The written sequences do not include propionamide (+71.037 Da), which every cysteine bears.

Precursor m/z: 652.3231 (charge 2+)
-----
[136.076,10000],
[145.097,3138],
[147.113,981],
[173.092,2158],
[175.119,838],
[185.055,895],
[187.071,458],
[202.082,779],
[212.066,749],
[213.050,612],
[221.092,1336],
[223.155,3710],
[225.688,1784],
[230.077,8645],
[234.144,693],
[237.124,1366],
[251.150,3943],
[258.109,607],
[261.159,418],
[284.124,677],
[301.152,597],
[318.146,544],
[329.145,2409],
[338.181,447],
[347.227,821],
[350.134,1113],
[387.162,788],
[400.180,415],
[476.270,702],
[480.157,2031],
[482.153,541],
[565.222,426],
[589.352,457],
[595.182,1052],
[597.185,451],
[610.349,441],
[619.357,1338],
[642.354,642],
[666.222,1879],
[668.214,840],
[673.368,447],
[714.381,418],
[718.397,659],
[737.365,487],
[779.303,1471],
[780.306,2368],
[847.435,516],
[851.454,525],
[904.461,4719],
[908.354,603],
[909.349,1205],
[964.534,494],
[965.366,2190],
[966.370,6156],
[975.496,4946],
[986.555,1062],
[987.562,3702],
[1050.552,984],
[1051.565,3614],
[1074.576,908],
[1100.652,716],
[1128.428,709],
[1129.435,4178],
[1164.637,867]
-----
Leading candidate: DNVAGEELELSK
Confidence in the match: high, 99%
Modifications: none | Formula: C54H90N14O23 | Calculated mass: 1302.6303 Da | Precursor error: +1.0 ppm | Bonds covered: 10 of 11 | Source protein: Protein cordon-bleu (Cobl, Q5NBX1) | Residues: 200-211 | Organism: Mus musculus | Neutral mass: 1302.632 Da
Fragment assignments:
-----
[136.076,10000] unassigned,
[145.097,3138] unassigned,
[147.113,981] y1,
[173.092,2158] unassigned,
[175.119,838] unassigned,
[185.055,895] unassigned,
[187.071,458] unassigned,
[202.082,779] a2,
[212.066,749] b2-H2O,
[213.050,612] b2-NH3,
[221.092,1336] unassigned,
[223.155,3710] unassigned,
[225.688,1784] unassigned,
[230.077,8645] b2,
[234.144,693] y2,
[237.124,1366] unassigned,
[251.150,3943] unassigned,
[258.109,607] int AGE,
[261.159,418] unassigned,
[284.124,677] unassigned,
[301.152,597] a3,
[318.146,544] unassigned,
[329.145,2409] b3,
[338.181,447] unassigned,
[347.227,821] y3,
[350.134,1113] unassigned,
[387.162,788] unassigned,
[400.180,415] b4,
[476.270,702] y4,
[480.157,2031] unassigned,
[482.153,541] unassigned,
[565.222,426] unassigned,
[589.352,457] y5,
[595.182,1052] unassigned,
[597.185,451] unassigned,
[610.349,441] unassigned,
[619.357,1338] unassigned,
[642.354,642] unassigned,
[666.222,1879] unassigned,
[668.214,840] unassigned,
[673.368,447] unassigned,
[714.381,418] unassigned,
[718.397,659] y6,
[737.365,487] unassigned,
[779.303,1471] unassigned,
[780.306,2368] unassigned,
[847.435,516] y7,
[851.454,525] unassigned,
[904.461,4719] y8,
[908.354,603] unassigned,
[909.349,1205] unassigned,
[964.534,494] unassigned,
[965.366,2190] unassigned,
[966.370,6156] unassigned,
[975.496,4946] y9,
[986.555,1062] unassigned,
[987.562,3702] unassigned,
[1050.552,984] unassigned,
[1051.565,3614] unassigned,
[1074.576,908] y10,
[1100.652,716] unassigned,
[1128.428,709] unassigned,
[1129.435,4178] unassigned,
[1164.637,867] unassigned
-----

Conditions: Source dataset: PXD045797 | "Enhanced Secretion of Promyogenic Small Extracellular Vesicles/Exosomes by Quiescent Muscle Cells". The biological material was derived from Mus musculus. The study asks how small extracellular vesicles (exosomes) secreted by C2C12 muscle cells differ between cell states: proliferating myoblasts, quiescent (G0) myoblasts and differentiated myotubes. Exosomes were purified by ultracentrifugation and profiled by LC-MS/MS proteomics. Experimental condition: strain: C2C12A2 myoblast subclone; material: small extracellular vesicles (exosomes) from culture supernatant; extract: ultracentrifugation exosome pellet, SDS-PAGE in-gel trypsin digest. Peptides were generated by digestion with trypsin. Recorded with HCD fragmentation (instrument: Orbitrap Exploris 240).